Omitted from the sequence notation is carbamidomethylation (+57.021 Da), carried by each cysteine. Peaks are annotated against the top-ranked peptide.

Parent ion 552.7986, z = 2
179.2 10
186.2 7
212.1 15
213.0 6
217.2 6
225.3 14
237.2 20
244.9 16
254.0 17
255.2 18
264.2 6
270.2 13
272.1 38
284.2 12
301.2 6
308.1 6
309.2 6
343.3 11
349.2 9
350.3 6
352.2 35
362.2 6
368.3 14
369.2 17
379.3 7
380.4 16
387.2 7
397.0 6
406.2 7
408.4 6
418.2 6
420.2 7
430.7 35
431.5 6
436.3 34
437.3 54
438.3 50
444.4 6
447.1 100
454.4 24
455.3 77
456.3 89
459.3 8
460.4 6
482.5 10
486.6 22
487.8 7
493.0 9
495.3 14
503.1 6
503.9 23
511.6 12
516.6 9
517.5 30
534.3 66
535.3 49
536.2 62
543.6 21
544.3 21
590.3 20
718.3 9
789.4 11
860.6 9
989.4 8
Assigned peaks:
430.7 → y8^2+
590.3 → y5
369.2 → b4-18
244.9 → b2
495.3 → y9^2+
789.4 → y7
349.2 → y3
860.6 → y8
718.3 → y6
459.3 → y4-18
989.4 → y9
387.2 → b4
217.2 → a2
Rank 1: DEAAKLQTTK
P(correct): 90%
Modified residues: none | Formula: C46H81N13O18 | Calculated monoisotopic mass: 1103.5823 Da | Explained intensity: 13% | Bond coverage: 6 of 9 | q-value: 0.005 | From protein: RNA-binding protein 28 (RBM28, Q9NW13) | Protein positions: 421-430 | Taxon: Homo sapiens | Neutral mass: 1103.583 Da | Residues the ladder does not order: L6-Q7, T8-K10

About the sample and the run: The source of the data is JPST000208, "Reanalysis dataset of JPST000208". Sample source (organism): Homo sapiens. Recorded for this sample: material: cultured cells; health: colorectal cancer; mixed cell lines: SW480 (non-metastatic) and SW620 (metastatic). The peptides result from digestion with trypsin. Data acquired on LTQ Orbitrap Velos. Expect fragment mass errors of up to 0.5 m/z.